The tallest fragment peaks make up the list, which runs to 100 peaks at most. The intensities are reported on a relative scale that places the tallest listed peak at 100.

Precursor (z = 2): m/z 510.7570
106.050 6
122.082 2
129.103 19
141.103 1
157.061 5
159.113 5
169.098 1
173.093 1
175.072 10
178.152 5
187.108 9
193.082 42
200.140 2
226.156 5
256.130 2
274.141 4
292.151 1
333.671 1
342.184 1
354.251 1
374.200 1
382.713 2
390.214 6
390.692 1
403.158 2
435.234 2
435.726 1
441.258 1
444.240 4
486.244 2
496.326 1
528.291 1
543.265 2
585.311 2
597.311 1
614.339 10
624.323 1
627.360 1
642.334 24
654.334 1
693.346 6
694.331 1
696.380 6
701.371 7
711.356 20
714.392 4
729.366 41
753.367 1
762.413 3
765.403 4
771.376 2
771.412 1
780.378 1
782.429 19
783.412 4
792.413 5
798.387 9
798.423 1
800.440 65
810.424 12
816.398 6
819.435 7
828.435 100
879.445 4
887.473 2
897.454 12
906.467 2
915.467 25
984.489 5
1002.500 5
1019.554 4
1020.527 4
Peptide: NSRLNGSVSS, firm, 99%
Chemical formula: C39H69N15O17 | Monoisotopic mass: 1019.4996 Da | Mass error: -0.1 ppm | Intensity explained: 71% | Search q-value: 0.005 | From protein: POU domain class 2-associating factor 2 (POU2AF2, Q8IXP5) | Measured neutral mass: 1019.499 Da
Peak annotations:
m/z 828.44: b(8)
m/z 800.44: a(8)
m/z 193.08: y(2)
m/z 729.37: b(7)
m/z 915.47: b(9)
m/z 642.33: b(6)
m/z 711.36: b(7)-H2O
m/z 810.42: b(8)-H2O
m/z 897.45: b(9)-H2O
m/z 614.34: a(6)
m/z 175.07: y(2)-H2O
m/z 187.11: internal SV
m/z 819.44: y(8)
m/z 701.37: a(7)
m/z 106.05: y(1)
m/z 159.11: internal SV-CO
m/z 274.14: y(3)-H2O
m/z 887.47: a(9)
m/z 906.47: y(9)
m/z 585.31: b(5)
m/z 292.15: y(3)
m/z 624.32: b(6)-H2O
m/z 441.26: internal RLNG
m/z 169.10: internal SV-H2O

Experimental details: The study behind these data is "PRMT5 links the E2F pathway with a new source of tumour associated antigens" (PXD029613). Sample from Homo sapiens. Sample conditions: strain: HCT116; material: colon cancer cells. Keep in mind that nobody digested this sample with a protease before measuring it. Analysis was carried out on Orbitrap Fusion Lumos.